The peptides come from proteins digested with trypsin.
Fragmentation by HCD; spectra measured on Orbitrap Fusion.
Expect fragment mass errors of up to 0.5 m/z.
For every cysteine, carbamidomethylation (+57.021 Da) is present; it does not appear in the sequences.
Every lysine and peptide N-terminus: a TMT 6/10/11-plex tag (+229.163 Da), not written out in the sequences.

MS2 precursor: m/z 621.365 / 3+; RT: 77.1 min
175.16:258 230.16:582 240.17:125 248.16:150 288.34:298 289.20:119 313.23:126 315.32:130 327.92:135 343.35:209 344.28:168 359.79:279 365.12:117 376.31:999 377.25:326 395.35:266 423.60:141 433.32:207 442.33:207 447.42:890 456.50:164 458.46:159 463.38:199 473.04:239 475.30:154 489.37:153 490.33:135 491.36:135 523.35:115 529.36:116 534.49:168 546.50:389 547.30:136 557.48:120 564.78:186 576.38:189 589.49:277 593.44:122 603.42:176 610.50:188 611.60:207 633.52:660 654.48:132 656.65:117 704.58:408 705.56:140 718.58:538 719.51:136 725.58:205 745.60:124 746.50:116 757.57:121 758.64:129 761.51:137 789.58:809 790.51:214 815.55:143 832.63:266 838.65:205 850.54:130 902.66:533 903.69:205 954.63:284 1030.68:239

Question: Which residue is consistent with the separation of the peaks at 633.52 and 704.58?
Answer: It works out to 71.06, which fits alanine (A) (residue mass 71.04).

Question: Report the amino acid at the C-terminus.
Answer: K (lysine).

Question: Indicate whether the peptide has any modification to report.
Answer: Yes, modified as follows: oxidation on M3.

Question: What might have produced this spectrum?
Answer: IVM(ox)EAIQQASVAK
Confidence in the match: 0.99
Other possibilities: -

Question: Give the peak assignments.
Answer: 376.31 (y1); 447.42 (y2); 546.50 (y3); 633.52 (y4); 704.58 (y5); 832.63 (y6); 343.35 (b1); 589.49 (b3); 718.58 (b4); 789.58 (b5); 902.66 (b6); 1030.68 (b7); 815.55 (y6-NH3); 315.32 (a1); 761.51 (a5); 377.25 (y1 13C); 705.56 (y5 13C); 719.51 (b4 13C); 790.51 (b5 13C); 903.69 (b6 13C)

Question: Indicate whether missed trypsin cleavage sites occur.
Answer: No missed sites.

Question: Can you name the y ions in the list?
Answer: y1, y2, y3, y4, y5 and y6.